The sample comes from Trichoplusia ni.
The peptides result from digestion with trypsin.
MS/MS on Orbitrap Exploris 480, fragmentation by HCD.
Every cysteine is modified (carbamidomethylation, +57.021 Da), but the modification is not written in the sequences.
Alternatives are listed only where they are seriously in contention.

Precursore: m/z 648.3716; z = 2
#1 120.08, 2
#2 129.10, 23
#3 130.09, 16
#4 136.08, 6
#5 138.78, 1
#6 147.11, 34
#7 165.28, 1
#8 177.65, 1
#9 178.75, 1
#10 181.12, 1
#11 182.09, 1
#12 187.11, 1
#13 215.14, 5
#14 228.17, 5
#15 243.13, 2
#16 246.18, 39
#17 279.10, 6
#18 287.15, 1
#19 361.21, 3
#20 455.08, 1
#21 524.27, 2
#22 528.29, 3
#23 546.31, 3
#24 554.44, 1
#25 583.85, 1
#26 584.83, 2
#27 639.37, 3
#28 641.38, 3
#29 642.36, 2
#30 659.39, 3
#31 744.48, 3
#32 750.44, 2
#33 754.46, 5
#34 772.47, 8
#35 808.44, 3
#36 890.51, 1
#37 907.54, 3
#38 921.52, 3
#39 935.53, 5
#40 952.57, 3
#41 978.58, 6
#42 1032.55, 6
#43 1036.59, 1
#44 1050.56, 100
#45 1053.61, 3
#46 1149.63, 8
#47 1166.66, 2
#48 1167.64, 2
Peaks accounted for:
120.08: F immonium
129.10: y1-H2O
130.09: y1-NH3
136.08: Y immonium
147.11: y1
215.14: a2
228.17: y2-H2O
243.13: b2
246.18: y2
279.10: internal YD
361.21: y3
524.27: y4
528.29: b4-H2O
546.31: b4
583.85: y9^2+
639.37: p-H2O^2+
641.38: b5-H2O
642.36: b5-NH3
659.39: b5
744.48: a6
750.44: y6
754.46: b6-H2O
772.47: b6
907.54: a7
935.53: b7
1032.55: b8-H2O
1036.59: y8-NH3
1050.56: b8
1053.61: y8
1149.63: b9
Top hit: ELFRLIYDVK
Probability correct: 99%
Modifications: none | Calculated mass: 1294.7285 Da | Mass error: +0.1 ppm | From protein: 40S ribosomal protein S4 (LOC113495374, A0A7E5VNH5) | Location: 97-106 | Species: Trichoplusia ni | Termini: one end was not made by the enzyme | Residues the ladder does not order: F3-R4